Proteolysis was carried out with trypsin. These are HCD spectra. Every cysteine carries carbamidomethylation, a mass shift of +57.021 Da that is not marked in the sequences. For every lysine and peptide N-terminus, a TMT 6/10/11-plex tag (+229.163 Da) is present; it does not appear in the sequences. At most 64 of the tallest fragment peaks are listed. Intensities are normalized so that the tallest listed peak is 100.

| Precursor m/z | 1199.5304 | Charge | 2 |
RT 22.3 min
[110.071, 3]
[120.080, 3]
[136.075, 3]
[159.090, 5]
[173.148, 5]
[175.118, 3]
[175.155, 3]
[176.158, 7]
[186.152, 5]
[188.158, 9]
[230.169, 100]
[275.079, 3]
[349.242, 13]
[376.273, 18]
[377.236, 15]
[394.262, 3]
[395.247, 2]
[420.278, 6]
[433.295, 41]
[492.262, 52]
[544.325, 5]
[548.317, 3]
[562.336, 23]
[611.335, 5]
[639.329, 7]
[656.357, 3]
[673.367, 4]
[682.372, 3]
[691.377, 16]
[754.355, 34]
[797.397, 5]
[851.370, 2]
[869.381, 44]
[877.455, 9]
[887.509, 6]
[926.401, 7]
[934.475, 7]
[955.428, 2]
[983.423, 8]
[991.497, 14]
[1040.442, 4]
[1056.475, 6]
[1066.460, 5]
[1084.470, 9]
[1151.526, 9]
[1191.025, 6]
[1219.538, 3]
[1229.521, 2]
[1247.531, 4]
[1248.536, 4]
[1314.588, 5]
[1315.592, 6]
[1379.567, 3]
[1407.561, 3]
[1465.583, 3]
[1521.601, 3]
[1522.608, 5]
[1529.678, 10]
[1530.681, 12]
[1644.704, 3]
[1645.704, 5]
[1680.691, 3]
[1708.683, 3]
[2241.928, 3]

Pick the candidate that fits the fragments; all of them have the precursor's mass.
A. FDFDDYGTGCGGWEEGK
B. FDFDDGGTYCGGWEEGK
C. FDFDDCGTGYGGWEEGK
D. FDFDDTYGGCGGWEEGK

FDFDDGGTYCGGWEEGK, choice B.

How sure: 99%
Peak annotations: whole tag at 230.169, b2 at 492.262, b5 at 869.381, y2 at 433.295, b4 at 754.355, y3 at 562.336, y1 at 376.273, y4 at 691.377, b1 at 377.236, y7 at 991.497, a1 at 349.242, y12 iso1 at 1530.681, y12 at 1529.678, y8 at 1151.526, b8 at 1084.470, y5 at 877.455, b7 at 983.423, y6 at 934.475, b3 at 639.329, b6 at 926.401, prec-NH3++ at 1191.025, a8 at 1056.475, y9 iso1 at 1315.592, a3 at 611.335, b8-H2O at 1066.460, Imm-W at 159.090, y3-H2O at 544.325, b12 iso1 at 1522.608, y9 at 1314.588, y13 iso1 at 1645.704, y4-H2O at 673.367, b9 iso1 at 1248.536, b9 at 1247.531, y13 at 1644.704, a9 at 1219.538, Imm-Y at 136.075, a10 at 1379.567, int(CGG) at 275.079, b10 at 1407.561, b12 at 1521.601, Imm-F at 120.080, b5-H2O at 851.370, b9-H2O at 1229.521, a7 at 955.428